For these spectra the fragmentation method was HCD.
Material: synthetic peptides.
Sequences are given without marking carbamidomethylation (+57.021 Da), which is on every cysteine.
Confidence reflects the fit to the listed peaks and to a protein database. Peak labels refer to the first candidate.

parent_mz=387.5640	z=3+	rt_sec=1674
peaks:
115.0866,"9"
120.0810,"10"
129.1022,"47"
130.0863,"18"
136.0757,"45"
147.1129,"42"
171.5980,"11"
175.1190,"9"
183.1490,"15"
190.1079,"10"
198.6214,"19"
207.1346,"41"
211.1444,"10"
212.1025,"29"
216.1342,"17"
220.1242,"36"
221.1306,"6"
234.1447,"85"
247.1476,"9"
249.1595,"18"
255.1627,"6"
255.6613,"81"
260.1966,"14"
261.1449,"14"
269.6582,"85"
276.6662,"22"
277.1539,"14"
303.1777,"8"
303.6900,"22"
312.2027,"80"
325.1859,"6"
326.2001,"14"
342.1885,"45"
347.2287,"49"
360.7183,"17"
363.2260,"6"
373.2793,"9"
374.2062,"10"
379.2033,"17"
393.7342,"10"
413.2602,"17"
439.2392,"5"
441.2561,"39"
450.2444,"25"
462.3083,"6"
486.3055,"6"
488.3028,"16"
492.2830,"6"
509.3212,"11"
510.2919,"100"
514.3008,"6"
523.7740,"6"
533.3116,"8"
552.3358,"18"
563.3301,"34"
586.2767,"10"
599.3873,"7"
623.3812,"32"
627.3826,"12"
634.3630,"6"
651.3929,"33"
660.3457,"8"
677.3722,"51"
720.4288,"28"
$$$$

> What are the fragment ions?
147.1129 -> y1 +K, 234.1447 -> y2 +S, 347.2287 -> y3 +L, 510.2919 -> y4 +Y, 623.3812 -> y5 +L, 720.4288 -> y6 +P, 360.7183 -> y6^2, 488.3028 -> y8^2 +RV, 552.3358 -> y9^2 +Q, 342.1885 -> b3 +GQR, 171.5980 -> b3^2, 441.2561 -> b4 +V, 221.1306 -> b4^2, 269.6582 -> b5^2 +P, 651.3929 -> b6 +L, 326.2001 -> b6^2, 129.1022 -> y1-H2O, 130.0863 -> y1-NH3, 216.1342 -> y2-H2O, 492.2830 -> y4-H2O, 261.1449 -> b5-NH3^2, 634.3630 -> b6-NH3, 413.2602 -> a4, 183.1490 -> int PL-CO, 211.1444 -> int PL, 249.1595 -> int LY-CO, 277.1539 -> int LY, 374.2062 -> int PLY, 136.0757 -> immonium Y

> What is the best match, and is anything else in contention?
#1 GQRVPLYLSK (prob. 99%)

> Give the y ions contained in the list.
y1, y2, y3, y4, y5, y6, y8 and y9.

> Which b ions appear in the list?
b3, b4, b5 and b6.

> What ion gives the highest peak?
Assignment for m/z 510.2919: y4, i.e. the last 4 residues (YLSK), charge 1+.

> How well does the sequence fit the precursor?
The theoretical value, m/z 387.5644, yields a relative error of -1.0 ppm.